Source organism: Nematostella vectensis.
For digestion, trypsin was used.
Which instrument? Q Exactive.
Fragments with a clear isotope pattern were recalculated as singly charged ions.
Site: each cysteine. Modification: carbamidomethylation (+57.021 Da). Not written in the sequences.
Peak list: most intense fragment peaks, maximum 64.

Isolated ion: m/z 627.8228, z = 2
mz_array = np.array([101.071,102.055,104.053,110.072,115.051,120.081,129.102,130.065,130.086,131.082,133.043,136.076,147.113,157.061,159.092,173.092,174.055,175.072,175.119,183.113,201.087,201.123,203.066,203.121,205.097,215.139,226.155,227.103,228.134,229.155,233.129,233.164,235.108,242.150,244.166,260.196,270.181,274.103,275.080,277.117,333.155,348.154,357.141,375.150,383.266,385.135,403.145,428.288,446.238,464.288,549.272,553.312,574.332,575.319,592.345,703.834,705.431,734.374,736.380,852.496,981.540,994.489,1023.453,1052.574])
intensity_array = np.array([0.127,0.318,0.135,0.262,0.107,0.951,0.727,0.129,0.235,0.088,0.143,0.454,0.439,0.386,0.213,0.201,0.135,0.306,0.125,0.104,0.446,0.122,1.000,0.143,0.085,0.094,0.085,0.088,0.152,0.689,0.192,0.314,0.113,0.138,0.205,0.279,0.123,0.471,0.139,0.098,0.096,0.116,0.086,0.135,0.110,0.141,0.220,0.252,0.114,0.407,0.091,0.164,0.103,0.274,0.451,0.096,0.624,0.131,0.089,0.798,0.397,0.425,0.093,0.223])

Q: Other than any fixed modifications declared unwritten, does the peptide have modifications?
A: The answer is no.

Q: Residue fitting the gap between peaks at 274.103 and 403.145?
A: Difference 129.042, in line with glutamate (E) (residue mass 129.043).

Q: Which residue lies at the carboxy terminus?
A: It is lysine (K).

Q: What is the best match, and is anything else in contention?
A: {"SDAEFIQGFLK": "confident"}

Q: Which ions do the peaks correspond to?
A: 147.113 y1 +K, 260.196 y2 +L, 464.288 y4 +GF, 592.345 y5 +Q, 705.431 y6 +I, 852.496 y7 +F, 981.540 y8 +E, 1052.574 y9 +A, 203.066 b2 +SD, 274.103 b3 +A, 403.145 b4 +E, 129.102 y1-H2O, 130.086 y1-NH3, 575.319 y5-NH3, 385.135 b4-H2O, 175.072 a2, 375.150 a4, 173.092 int. AE-CO, 201.087 int. AE, 205.097 int. GF, 242.150 int. IQ, 277.117 int. EF, 333.155 int. QGF, 348.154 int. AEF, 446.238 int. FIQG, 101.071 imm Q, 102.055 imm E, 120.081 imm F